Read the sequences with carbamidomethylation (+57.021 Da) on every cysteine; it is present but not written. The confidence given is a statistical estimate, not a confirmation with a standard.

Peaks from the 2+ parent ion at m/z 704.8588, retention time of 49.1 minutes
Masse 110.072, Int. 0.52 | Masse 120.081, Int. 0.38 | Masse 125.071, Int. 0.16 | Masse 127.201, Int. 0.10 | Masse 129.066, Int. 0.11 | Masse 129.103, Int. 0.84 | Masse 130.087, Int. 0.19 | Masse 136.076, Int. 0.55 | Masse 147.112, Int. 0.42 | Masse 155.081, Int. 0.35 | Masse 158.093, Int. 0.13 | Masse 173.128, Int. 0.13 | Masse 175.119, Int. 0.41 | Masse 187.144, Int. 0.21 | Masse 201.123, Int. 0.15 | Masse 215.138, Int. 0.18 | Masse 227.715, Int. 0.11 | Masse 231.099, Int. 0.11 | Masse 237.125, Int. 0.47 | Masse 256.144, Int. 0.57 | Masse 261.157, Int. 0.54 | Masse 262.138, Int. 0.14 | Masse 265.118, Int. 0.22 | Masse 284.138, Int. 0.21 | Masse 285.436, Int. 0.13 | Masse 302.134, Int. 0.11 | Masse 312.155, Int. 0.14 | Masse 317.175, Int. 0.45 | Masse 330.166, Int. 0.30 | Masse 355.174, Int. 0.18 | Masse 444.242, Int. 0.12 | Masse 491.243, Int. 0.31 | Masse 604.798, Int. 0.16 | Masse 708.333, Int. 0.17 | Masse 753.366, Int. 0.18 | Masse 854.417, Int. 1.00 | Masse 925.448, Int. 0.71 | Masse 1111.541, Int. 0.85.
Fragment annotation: y1 +K (147.11); y2 +D (262.14); y4 +TQ (491.24); y6 +YV (753.37); y7 +T (854.42); y8 +A (925.45); y9 +W (1111.54); y10^2 +P (604.80); b2 +LS (201.12); y1-H2O (129.10); y1-NH3 (130.09); a2 (173.13); int(PWA) (355.17); Imm-Y (136.08)
First choice: LSPWATYVTQDK [high, 99%]
Explained intensity: 48%
Bond coverage: 8 of 11
From protein: 1,4-alpha-glucan branching enzyme (LOC727168, A0A7M7MXY7)
Order not shown by the fragments: L1-S2, Y7-V8, T9-Q10

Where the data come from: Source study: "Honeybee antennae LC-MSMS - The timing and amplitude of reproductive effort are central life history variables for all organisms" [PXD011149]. The sample under study is from Apis mellifera. The peptides result from digestion with trypsin. Recorded on Q Exactive.